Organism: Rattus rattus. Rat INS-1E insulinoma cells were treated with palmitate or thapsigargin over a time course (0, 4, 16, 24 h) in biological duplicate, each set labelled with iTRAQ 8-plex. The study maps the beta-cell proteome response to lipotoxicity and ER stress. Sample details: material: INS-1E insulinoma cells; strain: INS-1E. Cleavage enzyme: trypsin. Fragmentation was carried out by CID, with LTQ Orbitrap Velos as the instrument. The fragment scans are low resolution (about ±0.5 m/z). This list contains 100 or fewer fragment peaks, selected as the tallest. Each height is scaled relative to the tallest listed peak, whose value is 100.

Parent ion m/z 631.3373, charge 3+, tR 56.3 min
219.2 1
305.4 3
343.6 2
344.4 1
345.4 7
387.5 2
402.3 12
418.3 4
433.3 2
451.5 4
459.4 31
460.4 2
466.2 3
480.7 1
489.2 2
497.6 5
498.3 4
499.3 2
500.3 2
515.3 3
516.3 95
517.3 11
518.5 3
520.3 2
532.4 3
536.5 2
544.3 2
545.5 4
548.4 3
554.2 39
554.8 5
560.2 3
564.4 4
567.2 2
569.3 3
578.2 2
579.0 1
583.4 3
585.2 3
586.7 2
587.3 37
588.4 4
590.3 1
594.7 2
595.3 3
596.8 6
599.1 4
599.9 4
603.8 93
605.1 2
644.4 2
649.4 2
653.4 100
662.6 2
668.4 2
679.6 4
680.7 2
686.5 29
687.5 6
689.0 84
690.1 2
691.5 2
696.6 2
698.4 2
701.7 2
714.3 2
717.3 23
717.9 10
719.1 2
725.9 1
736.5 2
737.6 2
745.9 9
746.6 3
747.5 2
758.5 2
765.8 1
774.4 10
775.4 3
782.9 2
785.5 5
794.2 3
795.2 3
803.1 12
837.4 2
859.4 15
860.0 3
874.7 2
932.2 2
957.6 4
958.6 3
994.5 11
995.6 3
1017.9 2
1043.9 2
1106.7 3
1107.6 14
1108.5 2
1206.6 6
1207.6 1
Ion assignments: 345.4 y3, 402.3 y4, 459.4 y5, 516.3 y6, 587.3 y7, 686.5 y8, 785.5 y9, 649.4 b3, 736.5 b4, 994.5 b6, 1107.6 b7, 1206.6 b8, 603.8 b8 2+, 653.4 b9 2+, 689.0 b10 2+, 717.3 b11 2+, 745.9 b12 2+, 774.4 b13 2+, 803.1 b14 2+, 859.4 b15 2+, 460.4 y5 iso1, 517.3 y6 iso1, 588.4 y7 iso1, 687.5 y8 iso1, 995.6 b6 iso1, 1108.5 b7 iso1, 1207.6 b8 iso1
Candidate peptides: {"[iTRAQ8plex]-SQESEELVVAGGGGLR": "near certain"}
Modified residues: an iTRAQ 8-plex tag on the N-terminus; Elemental formula: C72[13C]7H134N23[15N]O29; Calculated monoisotopic mass: 1890.9954 Da; Precursor error: -2.8 ppm; Share of listed intensity explained: 74%; Bond coverage: 12 of 15; Observed mass: 1890.990 Da